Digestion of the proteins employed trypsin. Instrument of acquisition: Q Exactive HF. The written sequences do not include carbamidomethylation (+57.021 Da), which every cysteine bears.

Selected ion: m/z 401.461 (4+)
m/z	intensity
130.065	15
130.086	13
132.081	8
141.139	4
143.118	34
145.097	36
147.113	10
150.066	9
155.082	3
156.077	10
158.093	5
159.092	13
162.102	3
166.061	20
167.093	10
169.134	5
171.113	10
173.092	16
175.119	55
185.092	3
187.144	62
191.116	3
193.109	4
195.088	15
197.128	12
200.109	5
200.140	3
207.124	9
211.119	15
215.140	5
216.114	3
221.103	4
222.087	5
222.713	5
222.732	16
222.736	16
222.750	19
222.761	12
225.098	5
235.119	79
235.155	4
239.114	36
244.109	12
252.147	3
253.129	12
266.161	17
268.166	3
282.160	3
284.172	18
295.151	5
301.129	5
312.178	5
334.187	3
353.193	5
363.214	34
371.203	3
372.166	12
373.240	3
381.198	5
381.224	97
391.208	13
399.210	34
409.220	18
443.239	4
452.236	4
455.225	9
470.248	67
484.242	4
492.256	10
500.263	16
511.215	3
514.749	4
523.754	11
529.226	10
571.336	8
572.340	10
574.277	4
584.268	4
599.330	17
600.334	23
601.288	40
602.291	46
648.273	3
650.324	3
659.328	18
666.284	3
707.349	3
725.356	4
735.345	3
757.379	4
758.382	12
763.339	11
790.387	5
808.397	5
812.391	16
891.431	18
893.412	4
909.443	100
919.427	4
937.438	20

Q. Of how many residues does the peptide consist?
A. Residues: 15.

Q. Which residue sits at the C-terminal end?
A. Lysine, symbol K.

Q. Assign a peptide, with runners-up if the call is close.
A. ATLGLTHPSNTEPHK
ID confidence: 0.99

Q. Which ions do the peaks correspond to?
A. {"909.443": "y8", "381.224": "y3", "145.097": "a2", "363.214": "y3-H2O", "284.172": "y2", "891.431": "y8-H2O", "409.220": "internal GLTH", "659.328": "y12(2+)", "266.161": "y2-H2O", "173.092": "b2", "812.391": "y7", "130.086": "y1-NH3", "523.754": "y9(2+)", "529.226": "internal PSNTE", "492.256": "y4-H2O", "147.113": "y1", "455.225": "y8(2+)", "725.356": "y6", "514.749": "y9-H2O(2+)", "574.277": "y10(2+)", "650.324": "y12-H2O(2+)", "707.349": "y6-H2O", "155.082": "b2-H2O", "268.166": "b3-H2O", "191.116": "y3(2+)"}
Likely co-fragmented peptide: KAGWGVMASHR, 3+, precursor 400.54. Ions: y1 175.119, b2 200.140, y2 312.178, y3 399.210, b4 443.239, y4 470.248, b5 500.263, b6 599.330, y5 601.288, y7 757.379